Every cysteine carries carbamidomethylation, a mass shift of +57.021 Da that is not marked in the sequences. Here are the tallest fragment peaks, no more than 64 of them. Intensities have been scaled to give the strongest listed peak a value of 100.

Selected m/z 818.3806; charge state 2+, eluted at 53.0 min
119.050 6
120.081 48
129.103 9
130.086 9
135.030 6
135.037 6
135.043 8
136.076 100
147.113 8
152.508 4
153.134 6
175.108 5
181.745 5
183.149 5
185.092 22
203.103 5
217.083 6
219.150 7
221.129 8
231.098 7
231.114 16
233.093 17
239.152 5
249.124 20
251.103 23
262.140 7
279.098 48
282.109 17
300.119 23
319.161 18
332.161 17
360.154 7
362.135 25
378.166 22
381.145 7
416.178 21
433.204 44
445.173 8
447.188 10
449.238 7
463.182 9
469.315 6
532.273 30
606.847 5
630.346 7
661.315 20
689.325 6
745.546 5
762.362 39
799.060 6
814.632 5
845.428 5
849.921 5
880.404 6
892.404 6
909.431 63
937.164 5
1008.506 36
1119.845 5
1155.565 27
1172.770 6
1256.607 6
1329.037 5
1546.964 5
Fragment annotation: 136.08 -> imm. Y, 909.43 -> y8, 279.10 -> b2, 120.08 -> imm. F, 433.20 -> y4, 762.36 -> y7, 1008.51 -> y9, 532.27 -> y5, 1155.57 -> y10, 362.14 -> b3-H2O, 251.10 -> a2, 185.09 -> int TT-H2O, 378.17 -> int FTE, 416.18 -> y4-NH3, 661.32 -> y6, 249.12 -> int TF, 319.16 -> y3, 231.11 -> int TF-H2O, 130.09 -> y1-NH3, 463.18 -> b4-H2O, 129.10 -> y1-H2O, 221.13 -> int TF-CO, 147.11 -> y1, 360.15 -> int FTE-H2O, 449.24 -> int TTFV, 262.14 -> y2, 231.10 -> int TE, 217.08 -> int DT, 892.40 -> y8-NH3, 1256.61 -> y11, 203.10 -> int TT, 175.11 -> int TT-CO
Possible sequences:
* YDTTFVFTEVNGDK (0.99)
Molecular formula: C74H106N16O26
Share of listed intensity explained: 75%
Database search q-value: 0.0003
Source protein: Protein-glutamine gamma-glutamyltransferase 4 (Tgm4, Q8BZH1)
Protein positions: 367-380
Order taken from the database: Y1-D2

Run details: The biological source of the sample is Mus musculus. Conditions of this sample: treatment: germ-free. Protease used: trypsin. Method used for fragmentation: HCD.